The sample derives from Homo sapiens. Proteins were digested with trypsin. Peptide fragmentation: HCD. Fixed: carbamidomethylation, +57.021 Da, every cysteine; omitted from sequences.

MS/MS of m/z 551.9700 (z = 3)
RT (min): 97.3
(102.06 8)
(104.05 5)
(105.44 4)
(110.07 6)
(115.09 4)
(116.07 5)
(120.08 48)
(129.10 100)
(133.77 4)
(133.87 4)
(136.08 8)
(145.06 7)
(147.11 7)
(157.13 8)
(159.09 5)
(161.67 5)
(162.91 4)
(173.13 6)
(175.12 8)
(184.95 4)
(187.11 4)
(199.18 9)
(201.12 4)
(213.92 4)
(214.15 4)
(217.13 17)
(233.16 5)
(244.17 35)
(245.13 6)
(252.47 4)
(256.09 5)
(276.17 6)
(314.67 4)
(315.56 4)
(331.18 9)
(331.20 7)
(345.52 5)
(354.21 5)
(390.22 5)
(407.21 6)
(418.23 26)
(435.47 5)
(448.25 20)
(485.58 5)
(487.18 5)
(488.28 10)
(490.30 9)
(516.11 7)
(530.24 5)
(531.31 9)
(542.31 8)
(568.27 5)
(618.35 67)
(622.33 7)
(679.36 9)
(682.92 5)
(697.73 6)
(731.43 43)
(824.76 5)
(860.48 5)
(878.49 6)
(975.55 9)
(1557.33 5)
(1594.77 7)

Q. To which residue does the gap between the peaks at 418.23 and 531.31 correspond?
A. The match is leucine or isoleucine (L/I): gap 113.08, residue mass 113.08.

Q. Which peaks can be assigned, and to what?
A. 104.05: imm(M) | 120.08: imm(F) | 129.10: y1-H2O | 145.06: b2 | 147.11: y1 | 173.13: internal LS-CO | 201.12: internal LS | 217.13: internal PF-CO | 244.17: y2 | 245.13: internal PF | 276.17: internal KF | 331.18: b6-H2O^2+ | 331.20: y3 | 407.21: internal FKM | 418.23: y4 | 488.28: y9^2+ | 531.31: y5 | 618.35: y6 | 679.36: b6 | 731.43: y7 | 860.48: y8-H2O | 975.55: y9

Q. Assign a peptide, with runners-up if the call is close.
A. GSKFKMPFLSISSPK
Certainty: strong, 90%

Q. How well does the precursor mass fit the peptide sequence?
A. Error -4.7 ppm vs. calculated m/z 551.9726.

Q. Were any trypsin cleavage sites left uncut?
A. 2 left uncut: after K3 and K5.

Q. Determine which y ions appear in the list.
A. y1, y2, y3, y4, y5, y6, y7 and y9.

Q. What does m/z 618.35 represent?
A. The peak at m/z 618.35 belongs to y6, i.e. the last 6 residues (SISSPK), charge 1+.